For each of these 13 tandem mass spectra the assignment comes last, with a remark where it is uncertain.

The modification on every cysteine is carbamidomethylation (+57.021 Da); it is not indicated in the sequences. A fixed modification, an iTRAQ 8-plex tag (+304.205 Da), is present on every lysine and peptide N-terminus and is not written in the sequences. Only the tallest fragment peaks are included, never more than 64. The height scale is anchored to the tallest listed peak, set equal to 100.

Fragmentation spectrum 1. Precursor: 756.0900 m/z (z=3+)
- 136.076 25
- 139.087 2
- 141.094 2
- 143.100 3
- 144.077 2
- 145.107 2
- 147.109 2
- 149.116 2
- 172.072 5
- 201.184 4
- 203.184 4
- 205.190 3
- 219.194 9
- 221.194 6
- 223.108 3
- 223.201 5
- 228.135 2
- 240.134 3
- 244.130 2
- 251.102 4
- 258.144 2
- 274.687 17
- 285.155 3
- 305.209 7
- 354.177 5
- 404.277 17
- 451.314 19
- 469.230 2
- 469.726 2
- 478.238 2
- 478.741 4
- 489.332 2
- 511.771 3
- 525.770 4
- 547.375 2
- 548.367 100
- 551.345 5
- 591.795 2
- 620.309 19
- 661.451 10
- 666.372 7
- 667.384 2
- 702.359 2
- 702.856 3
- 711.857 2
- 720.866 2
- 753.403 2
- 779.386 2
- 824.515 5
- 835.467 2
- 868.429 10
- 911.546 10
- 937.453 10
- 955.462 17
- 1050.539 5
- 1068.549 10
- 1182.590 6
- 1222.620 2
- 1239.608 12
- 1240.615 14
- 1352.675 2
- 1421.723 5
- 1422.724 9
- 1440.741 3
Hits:
1. VFDSDSINGLSYLPK with an M+3 precursor (confident)
Explained peaks: 451.31 y(1); 548.37 y(2); 274.69 y(2)^2; 661.45 y(3); 824.52 y(4); 911.55 y(5); 404.28 b(1); 551.35 b(2); 666.37 b(3); 753.40 b(4); 868.43 b(5); 955.46 b(6); 1068.55 b(7); 1182.59 b(8); 1239.61 b(9); 937.45 b(6)-18; 1050.54 b(7)-18; 1421.72 b(11)-18; 144.08 internal NG-28; 172.07 internal NG; 223.11 internal SY-28; 228.14 internal IN; 240.13 internal GLS-18; 251.10 internal SY; 258.14 internal GLS; 285.16 internal ING; 136.08 immonium Y; 305.21 tag ion; 1240.62 b(9) iso1; 1422.72 b(11)-18 iso1

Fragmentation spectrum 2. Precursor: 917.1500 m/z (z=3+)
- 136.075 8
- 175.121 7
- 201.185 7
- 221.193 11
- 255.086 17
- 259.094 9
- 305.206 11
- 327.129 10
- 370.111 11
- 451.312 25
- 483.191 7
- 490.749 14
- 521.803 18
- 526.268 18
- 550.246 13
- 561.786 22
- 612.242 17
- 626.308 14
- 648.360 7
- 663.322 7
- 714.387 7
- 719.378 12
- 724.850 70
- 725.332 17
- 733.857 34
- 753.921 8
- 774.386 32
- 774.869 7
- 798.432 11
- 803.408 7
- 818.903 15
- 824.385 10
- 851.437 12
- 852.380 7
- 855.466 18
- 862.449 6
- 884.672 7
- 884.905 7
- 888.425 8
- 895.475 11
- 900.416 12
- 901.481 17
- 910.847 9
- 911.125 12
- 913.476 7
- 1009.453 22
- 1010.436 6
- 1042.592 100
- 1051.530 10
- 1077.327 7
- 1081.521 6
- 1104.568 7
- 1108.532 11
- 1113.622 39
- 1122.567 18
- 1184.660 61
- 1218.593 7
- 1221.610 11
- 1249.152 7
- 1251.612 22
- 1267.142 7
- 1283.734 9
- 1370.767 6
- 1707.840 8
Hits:
1. W(diox)TVQEAAEQSVAAPLIAASLDSR (unlikely)
Explained peaks: 175.12 y(1); 719.38 y(7); 1042.59 y(10); 521.80 y(10)^2; 1113.62 y(11); 1184.66 y(12); 1283.73 y(13); 1370.77 y(14); 1051.53 b(6); 1122.57 b(7); 1251.61 b(8); 1707.84 b(13); 1104.57 b(7)-18

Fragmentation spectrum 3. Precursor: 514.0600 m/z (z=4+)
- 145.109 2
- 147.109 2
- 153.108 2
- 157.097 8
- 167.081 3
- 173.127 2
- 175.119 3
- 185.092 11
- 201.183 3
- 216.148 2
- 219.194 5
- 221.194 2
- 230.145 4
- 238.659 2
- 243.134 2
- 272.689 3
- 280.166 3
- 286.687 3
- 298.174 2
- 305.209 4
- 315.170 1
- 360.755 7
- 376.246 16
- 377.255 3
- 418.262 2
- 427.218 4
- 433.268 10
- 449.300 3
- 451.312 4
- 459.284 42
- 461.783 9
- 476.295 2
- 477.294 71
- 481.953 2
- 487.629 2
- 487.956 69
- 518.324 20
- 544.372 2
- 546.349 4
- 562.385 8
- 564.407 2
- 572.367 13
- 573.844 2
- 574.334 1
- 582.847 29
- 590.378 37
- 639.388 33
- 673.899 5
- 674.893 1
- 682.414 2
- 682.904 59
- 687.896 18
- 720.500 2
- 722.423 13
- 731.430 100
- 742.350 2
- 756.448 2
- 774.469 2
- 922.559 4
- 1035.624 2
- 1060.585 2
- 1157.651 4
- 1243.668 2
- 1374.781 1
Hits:
1. ATIPSLELSDLKR with an M+2 precursor (confident)
Explained peaks: 175.12 y(1); 720.50 y(3); 360.76 y(3)^2; 418.26 y(4)^2; 922.56 y(5); 461.78 y(5)^2; 518.32 y(6)^2; 582.85 y(7)^2; 639.39 y(8)^2; 682.90 y(9)^2; 731.43 y(10)^2; 487.96 y(10)^3; 376.25 b(1); 477.29 b(2); 590.38 b(3); 774.47 b(5); 573.84 y(7)-18^2; 574.33 y(7)-17^2; 673.90 y(9)-18^2; 722.42 y(10)-18^2; 459.28 b(2)-18; 572.37 b(3)-18; 756.45 b(5)-18; 449.30 a(2); 562.39 a(3); 157.10 internal PS-28; 167.08 internal PS-18; 185.09 internal PS; 243.13 internal LE; 280.17 internal IPS-18; 298.17 internal IPS; 427.22 internal PSLE; 305.21 tag ion

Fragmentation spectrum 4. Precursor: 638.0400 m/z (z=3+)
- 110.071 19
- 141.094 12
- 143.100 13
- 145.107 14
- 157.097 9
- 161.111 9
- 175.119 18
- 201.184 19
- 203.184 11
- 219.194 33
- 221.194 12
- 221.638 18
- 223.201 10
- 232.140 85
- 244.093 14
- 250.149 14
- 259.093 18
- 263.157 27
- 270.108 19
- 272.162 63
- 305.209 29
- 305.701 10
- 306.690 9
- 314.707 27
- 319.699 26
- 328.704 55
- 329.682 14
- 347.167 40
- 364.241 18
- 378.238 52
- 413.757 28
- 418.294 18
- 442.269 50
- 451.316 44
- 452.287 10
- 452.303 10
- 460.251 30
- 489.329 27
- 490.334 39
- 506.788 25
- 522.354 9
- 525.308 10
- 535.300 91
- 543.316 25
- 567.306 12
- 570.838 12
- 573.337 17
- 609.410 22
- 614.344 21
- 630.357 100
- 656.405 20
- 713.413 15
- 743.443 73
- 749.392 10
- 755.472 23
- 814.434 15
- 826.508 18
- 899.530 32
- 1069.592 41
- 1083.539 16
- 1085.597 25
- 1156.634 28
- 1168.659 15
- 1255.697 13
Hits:
1. HTIVAGEGVLGIIN(deam)GR with an M+1 precursor (probable)
Explained peaks: 175.12 y(1); 232.14 y(2); 347.17 y(3); 460.25 y(4); 573.34 y(5); 630.36 y(6); 743.44 y(7); 899.53 y(9); 1085.60 y(11); 1156.63 y(12); 1255.70 y(13); 442.27 b(1); 221.64 b(1)^2; 543.32 b(2); 272.16 b(2)^2; 656.41 b(3); 328.70 b(3)^2; 755.47 b(4); 378.24 b(4)^2; 826.51 b(5); 413.76 b(5)^2; 506.79 b(7)^2; 1069.59 b(8); 535.30 b(8)^2; 1168.66 b(9); 525.31 b(2)-18; 263.16 b(2)-18^2; 319.70 b(3)-18^2; 157.10 internal GV; 244.09 internal GEG; 110.07 immonium H

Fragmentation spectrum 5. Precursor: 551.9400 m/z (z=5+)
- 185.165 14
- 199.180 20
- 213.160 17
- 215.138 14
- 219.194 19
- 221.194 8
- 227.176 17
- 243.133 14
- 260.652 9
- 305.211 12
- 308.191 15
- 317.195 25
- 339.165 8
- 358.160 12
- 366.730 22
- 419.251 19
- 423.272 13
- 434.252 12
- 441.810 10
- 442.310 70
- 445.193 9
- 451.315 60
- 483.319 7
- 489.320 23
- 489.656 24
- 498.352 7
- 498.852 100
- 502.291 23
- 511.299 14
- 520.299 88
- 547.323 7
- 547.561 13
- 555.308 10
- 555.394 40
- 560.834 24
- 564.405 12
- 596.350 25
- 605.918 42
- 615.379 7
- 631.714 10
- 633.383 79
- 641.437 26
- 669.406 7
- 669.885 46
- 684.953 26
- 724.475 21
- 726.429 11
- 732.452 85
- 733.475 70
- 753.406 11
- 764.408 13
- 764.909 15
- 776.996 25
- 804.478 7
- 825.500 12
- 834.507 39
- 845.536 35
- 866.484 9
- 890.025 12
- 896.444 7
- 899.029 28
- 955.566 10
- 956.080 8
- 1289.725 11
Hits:
1. NTLVLLEDSPSATLLKK with an M+1 precursor (confident)
Explained peaks: 451.32 y(1); 442.31 y(2)^2; 498.85 y(3)^2; 555.39 y(4)^2; 605.92 y(5)^2; 641.44 y(6)^2; 684.95 y(7)^2; 733.48 y(8)^2; 489.32 y(8)^3; 777.00 y(9)^2; 834.51 y(10)^2; 899.03 y(11)^2; 955.57 y(12)^2; 419.25 b(1); 520.30 b(2); 633.38 b(3); 732.45 b(4); 845.54 b(5); 1289.73 b(9); 724.48 y(8)-18^2; 825.50 y(10)-18^2; 890.03 y(11)-18^2; 502.29 b(2)-18; 615.38 b(3)-18; 185.17 internal LV-28; 199.18 internal LL-28; 213.16 internal LV; 215.14 internal TL; 227.18 internal LL; 243.13 internal LE; 358.16 internal LED; 445.19 internal LEDS; 305.21 tag ion; 489.66 y(8)^3 iso1

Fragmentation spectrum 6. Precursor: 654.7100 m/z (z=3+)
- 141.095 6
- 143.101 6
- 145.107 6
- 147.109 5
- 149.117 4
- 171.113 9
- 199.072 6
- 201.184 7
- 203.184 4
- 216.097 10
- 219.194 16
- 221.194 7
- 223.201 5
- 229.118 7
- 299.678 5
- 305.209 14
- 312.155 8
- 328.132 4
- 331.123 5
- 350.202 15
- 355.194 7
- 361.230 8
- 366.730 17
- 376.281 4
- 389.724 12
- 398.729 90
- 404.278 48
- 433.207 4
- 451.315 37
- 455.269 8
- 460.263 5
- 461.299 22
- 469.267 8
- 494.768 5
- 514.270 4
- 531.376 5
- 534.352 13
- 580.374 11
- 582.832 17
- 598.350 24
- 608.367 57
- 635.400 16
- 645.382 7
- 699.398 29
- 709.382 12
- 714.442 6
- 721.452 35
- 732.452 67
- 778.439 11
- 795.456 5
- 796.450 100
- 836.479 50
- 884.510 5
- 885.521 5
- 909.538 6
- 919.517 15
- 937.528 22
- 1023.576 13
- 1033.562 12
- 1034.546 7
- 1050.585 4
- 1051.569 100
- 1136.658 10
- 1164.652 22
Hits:
1. VGFLDTNLPTM(ox)K with an M+2 precursor (confident)
Explained peaks: 451.32 y(1); 598.35 y(2); 299.68 y(2)^2; 699.40 y(3); 350.20 y(3)^2; 796.45 y(4); 398.73 y(4)^2; 909.54 y(5); 455.27 y(5)^2; 1023.58 y(6); 404.28 b(1); 461.30 b(2); 608.37 b(3); 721.45 b(4); 836.48 b(5); 937.53 b(6); 1051.57 b(7); 1164.65 b(8); 534.35 y(2)-64; 635.40 y(3)-64; 732.45 y(4)-64; 778.44 y(4)-18; 366.73 y(4)-64^2; 389.72 y(4)-18^2; 919.52 b(6)-18; 1033.56 b(7)-18; 1034.55 b(7)-17; 376.28 a(1); 580.37 a(3); 1136.66 a(8); 216.10 internal TN; 229.12 internal LD; 331.12 internal DTN; 433.21 internal GFLD; 305.21 tag ion

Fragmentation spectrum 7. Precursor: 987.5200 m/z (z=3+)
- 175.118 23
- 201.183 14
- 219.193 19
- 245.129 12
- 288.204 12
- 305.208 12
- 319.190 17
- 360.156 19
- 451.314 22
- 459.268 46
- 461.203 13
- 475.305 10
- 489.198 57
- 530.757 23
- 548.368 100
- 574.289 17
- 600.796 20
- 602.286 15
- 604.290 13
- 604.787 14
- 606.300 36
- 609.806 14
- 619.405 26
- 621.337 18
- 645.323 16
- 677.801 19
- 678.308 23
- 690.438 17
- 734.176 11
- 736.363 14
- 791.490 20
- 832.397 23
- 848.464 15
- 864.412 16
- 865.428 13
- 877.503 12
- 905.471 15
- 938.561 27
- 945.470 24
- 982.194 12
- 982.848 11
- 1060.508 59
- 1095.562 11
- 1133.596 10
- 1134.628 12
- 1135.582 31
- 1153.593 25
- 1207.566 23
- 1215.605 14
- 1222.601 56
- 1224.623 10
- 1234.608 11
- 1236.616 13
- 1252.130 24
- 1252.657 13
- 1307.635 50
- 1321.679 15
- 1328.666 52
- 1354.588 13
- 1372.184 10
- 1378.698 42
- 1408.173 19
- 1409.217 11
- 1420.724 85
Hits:
1. GLEWDETTAIPFDEIFTAAPK with an M+1 precursor (confident)
Explained peaks: 451.31 y(1); 548.37 y(2); 619.41 y(3); 690.44 y(4); 791.49 y(5); 938.56 y(6); 905.47 b(5); 1236.62 b(8); 1307.64 b(9); 1420.72 b(10); 1234.61 y(19)-17^2; 360.16 internal PFD; 489.20 internal PFDE

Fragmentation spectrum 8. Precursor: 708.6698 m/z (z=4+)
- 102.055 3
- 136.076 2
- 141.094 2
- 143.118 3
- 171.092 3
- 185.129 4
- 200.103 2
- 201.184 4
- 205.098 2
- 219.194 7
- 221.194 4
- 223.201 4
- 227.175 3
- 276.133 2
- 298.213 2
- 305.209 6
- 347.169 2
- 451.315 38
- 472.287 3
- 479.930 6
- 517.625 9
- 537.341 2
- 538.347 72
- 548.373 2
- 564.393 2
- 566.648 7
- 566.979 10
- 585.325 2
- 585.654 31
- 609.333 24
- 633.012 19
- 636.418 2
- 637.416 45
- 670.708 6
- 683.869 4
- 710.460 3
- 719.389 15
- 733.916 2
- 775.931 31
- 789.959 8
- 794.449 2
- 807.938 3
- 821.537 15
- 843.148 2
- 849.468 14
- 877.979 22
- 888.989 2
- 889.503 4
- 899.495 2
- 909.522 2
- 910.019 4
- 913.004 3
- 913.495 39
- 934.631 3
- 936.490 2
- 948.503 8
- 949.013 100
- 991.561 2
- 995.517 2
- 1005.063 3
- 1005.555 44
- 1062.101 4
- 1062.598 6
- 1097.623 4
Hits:
1. AAKDEQDALFGAALLAVSK with an M+1 precursor (confident)
Explained peaks: 451.32 y(1); 538.35 y(2); 637.42 y(3); 821.54 y(5); 934.63 y(6); 683.87 b(7)^2; 719.39 b(8)^2; 775.93 b(9)^2; 849.47 b(10)^2; 877.98 b(11)^2; 913.50 b(12)^2; 949.01 b(13)^2; 1005.56 b(14)^2; 1062.10 b(15)^2; 1097.62 b(16)^2; 910.02 y(15)-18^2; 185.13 internal AL; 200.10 internal GAA; 205.10 internal FG; 227.18 internal LL; 276.13 internal FGA; 298.21 internal ALL; 347.17 internal FGAA; 102.06 immonium E; 305.21 tag ion; 1062.60 b(15)^2 iso1

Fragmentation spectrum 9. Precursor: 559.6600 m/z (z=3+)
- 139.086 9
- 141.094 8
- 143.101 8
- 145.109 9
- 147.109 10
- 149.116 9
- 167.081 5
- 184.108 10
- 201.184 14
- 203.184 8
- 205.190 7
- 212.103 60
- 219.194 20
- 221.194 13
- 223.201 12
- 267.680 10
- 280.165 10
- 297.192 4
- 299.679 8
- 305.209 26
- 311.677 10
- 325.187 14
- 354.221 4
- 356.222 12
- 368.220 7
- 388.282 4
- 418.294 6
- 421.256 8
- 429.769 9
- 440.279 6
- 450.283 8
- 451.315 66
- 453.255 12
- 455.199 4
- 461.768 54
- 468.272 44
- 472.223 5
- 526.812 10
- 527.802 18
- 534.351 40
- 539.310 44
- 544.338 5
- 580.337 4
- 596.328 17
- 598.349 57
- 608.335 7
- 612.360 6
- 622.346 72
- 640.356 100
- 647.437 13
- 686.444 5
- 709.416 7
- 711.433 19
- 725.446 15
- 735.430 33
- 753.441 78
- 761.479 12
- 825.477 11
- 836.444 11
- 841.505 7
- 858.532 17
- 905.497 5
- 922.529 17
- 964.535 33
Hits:
1. YATLPNIM(ox)K with an M+2 precursor (confident)
Explained peaks: 451.32 y(1); 598.35 y(2); 299.68 y(2)^2; 711.43 y(3); 356.22 y(3)^2; 825.48 y(4); 922.53 y(5); 461.77 y(5)^2; 468.27 b(1); 539.31 b(2); 640.36 b(3); 753.44 b(4); 964.54 b(6); 534.35 y(2)-64; 580.34 y(2)-18; 267.68 y(2)-64^2; 647.44 y(3)-64; 761.48 y(4)-64; 858.53 y(5)-64; 905.50 y(5)-17; 429.77 y(5)-64^2; 453.26 y(5)-17^2; 622.35 b(3)-18; 735.43 b(4)-18; 440.28 a(1); 612.36 a(3); 725.45 a(4); 184.11 internal PN-28; 212.10 internal PN; 325.19 internal LPN; 472.22 internal PNIM(ox); 305.21 tag ion

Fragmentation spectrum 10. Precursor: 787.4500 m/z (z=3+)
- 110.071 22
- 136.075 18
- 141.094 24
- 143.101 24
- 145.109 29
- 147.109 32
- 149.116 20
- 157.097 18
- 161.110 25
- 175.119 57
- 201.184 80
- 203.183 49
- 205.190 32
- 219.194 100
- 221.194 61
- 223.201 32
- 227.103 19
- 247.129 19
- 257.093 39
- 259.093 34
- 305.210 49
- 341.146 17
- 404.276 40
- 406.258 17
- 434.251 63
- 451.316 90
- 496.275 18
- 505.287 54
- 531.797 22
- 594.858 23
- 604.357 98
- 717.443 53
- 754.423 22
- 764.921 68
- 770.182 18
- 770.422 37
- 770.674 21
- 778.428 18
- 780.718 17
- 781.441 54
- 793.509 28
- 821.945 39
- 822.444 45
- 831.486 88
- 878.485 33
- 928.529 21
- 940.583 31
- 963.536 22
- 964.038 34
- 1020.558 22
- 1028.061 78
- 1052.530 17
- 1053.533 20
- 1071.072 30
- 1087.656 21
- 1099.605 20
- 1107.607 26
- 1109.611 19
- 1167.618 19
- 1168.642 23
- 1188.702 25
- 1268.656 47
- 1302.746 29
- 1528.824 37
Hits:
1. Q(deam)AVINPENTFFSVKR with an M+1 precursor (probable)
Explained peaks: 175.12 y(1); 793.51 y(4); 940.58 y(5); 1087.66 y(6); 1188.70 y(7); 594.86 y(7)^2; 1302.75 y(8); 1528.82 y(10); 764.92 y(10)^2; 821.95 y(11)^2; 878.49 y(12)^2; 963.54 y(14)^2; 434.25 b(1); 505.29 b(2); 604.36 b(3); 717.44 b(4); 831.49 b(5); 928.53 b(6); 406.26 a(1); 781.44 p-17^3; 341.15 internal NPE; 305.21 tag ion; 822.44 y(11)^2 iso1; 964.04 y(14)^2 iso1

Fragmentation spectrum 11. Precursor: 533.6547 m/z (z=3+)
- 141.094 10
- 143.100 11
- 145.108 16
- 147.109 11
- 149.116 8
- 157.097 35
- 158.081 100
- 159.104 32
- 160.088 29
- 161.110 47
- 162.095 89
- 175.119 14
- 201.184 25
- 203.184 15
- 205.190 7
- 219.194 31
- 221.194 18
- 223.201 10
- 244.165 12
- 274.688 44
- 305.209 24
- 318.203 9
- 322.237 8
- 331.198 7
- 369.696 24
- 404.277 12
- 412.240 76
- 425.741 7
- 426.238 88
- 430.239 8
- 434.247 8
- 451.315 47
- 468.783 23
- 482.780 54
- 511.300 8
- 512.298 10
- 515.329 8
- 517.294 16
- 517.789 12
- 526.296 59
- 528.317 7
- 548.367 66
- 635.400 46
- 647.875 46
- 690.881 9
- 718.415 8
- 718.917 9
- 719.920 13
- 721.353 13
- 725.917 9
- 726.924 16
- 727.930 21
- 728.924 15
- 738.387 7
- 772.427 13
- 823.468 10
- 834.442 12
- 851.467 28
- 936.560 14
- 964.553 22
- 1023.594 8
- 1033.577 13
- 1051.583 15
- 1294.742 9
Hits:
1. RM(diox)NLISPK (probable)
Explained peaks: 451.32 y(1); 548.37 y(2); 274.69 y(2)^2; 635.40 y(3); 318.20 y(3)^2; 738.39 b(3); 369.70 b(3)^2; 851.47 b(4); 426.24 b(4)^2; 964.55 b(5); 482.78 b(5)^2; 1051.58 b(6); 526.30 b(6)^2; 721.35 b(3)-17; 834.44 b(4)-17; 1033.58 b(6)-18; 517.29 b(6)-18^2; 823.47 a(4); 936.56 a(5); 1023.59 a(6); 305.21 tag ion

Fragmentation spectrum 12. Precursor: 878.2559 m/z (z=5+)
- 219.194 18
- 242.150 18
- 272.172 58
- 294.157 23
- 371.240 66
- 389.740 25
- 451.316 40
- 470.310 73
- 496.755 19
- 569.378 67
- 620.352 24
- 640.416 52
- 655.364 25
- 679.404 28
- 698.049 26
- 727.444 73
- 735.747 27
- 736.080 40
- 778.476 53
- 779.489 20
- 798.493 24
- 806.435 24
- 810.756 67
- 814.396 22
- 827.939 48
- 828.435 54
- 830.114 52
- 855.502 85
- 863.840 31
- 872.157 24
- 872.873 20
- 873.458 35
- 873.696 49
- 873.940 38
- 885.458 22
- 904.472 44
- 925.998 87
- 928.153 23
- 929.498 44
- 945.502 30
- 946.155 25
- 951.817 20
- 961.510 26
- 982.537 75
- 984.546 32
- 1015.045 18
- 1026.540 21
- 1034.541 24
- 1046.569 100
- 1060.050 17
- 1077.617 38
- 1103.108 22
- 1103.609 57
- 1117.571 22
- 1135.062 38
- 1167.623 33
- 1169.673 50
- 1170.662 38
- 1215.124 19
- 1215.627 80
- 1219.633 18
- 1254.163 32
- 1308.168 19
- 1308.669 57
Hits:
1. TVDPKDDSSTPVLQLETAM(ox)GAAIECFEGASAVVVPR with an M+2 precursor (probable)
Explained peaks: 272.17 y(2); 371.24 y(3); 470.31 y(4); 569.38 y(5); 640.42 y(6); 727.44 y(7); 798.49 y(8); 855.50 y(9); 984.55 y(10); 620.35 b(3); 827.94 b(10)^2; 926.00 b(12)^2; 982.54 b(13)^2; 1046.57 b(14)^2; 1103.11 b(15)^2; 1167.62 b(16)^2; 1308.67 y(25)-18^2; 828.44 b(10)^2 iso1; 1103.61 b(15)^2 iso1

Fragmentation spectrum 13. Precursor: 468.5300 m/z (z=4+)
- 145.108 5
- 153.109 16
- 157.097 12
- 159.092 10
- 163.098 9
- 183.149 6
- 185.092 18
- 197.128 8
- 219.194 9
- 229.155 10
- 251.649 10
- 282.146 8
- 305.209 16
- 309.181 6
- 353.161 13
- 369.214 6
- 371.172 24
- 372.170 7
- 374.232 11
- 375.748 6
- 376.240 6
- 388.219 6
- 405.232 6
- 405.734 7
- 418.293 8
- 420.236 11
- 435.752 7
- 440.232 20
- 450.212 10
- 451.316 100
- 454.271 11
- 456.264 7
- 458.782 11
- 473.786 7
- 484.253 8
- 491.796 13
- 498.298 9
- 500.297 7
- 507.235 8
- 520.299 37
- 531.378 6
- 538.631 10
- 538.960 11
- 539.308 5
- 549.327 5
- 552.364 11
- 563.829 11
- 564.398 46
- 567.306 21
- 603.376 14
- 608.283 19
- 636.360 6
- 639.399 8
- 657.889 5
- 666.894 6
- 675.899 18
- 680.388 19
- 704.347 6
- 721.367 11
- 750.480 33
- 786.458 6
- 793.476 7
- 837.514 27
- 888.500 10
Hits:
1. SQPLSAPVFSTK with an M+1 precursor (confident)
Explained peaks: 451.32 y(1); 552.36 y(2); 639.40 y(3); 786.46 y(4); 491.80 y(6)^2; 675.90 y(10)^2; 520.30 b(2); 888.50 b(6); 666.89 y(10)-18^2; 369.21 internal PLSA; 305.21 tag ion

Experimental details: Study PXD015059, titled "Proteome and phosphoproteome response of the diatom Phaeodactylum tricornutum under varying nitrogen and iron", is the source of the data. The sample was prepared from Phaeodactylum tricornutum. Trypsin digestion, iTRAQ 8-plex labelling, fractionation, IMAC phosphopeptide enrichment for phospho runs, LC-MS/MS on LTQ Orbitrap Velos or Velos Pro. Digestion: trypsin. The data come from LTQ Orbitrap Velos.